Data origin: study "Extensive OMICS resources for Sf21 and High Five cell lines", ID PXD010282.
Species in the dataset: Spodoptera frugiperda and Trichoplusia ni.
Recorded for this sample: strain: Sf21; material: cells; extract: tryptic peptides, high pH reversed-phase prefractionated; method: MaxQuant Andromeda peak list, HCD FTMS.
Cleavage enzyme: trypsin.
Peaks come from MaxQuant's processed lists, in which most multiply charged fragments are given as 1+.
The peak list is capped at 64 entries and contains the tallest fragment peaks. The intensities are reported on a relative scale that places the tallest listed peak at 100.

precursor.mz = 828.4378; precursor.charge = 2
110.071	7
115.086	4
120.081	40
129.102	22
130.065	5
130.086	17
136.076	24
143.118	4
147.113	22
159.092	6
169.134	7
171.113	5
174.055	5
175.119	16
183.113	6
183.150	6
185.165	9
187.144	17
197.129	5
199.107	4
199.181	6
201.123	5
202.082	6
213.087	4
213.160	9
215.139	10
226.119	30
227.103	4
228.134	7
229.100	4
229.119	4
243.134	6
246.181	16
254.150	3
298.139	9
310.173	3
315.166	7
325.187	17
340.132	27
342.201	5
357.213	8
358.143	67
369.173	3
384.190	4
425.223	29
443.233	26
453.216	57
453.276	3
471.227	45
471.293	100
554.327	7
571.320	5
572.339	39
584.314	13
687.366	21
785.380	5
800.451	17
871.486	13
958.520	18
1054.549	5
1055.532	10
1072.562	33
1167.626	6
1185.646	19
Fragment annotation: y1 = 147.113, y2 = 246.181, y4 = 471.293, y5 = 572.339, y6 = 687.366, y7 = 800.451, y8 = 871.486, y9 = 958.520, y10 = 1072.562, y11 = 1185.646, b3 = 358.143, b4 = 471.227, b5 = 584.314, b7 = 785.380, y1-H2O = 129.102, y1-NH3 = 130.086, y3-NH3 = 357.213, y5-H2O = 554.327, y10-H2O = 1054.549, y10-NH3 = 1055.532, y11-H2O = 1167.626, b3-H2O = 340.132, b4-H2O = 453.216, a2 = 229.100, a4 = 443.233, internal TP-CO = 171.113, internal LT-CO = 187.144, internal LT-H2O = 197.129, internal TP = 199.107, internal LD-CO = 201.123, internal NS = 202.082, internal LT = 215.139, internal PQ = 226.119, internal LN = 228.134, internal LD = 229.119, internal LNS = 315.166, internal PQV = 325.187
Rank 1: C(pyrocam)LTILNSALDTPQVK
Estimated probability: 70%
Alternatives: n/a
Observed mass: 1654.861 Da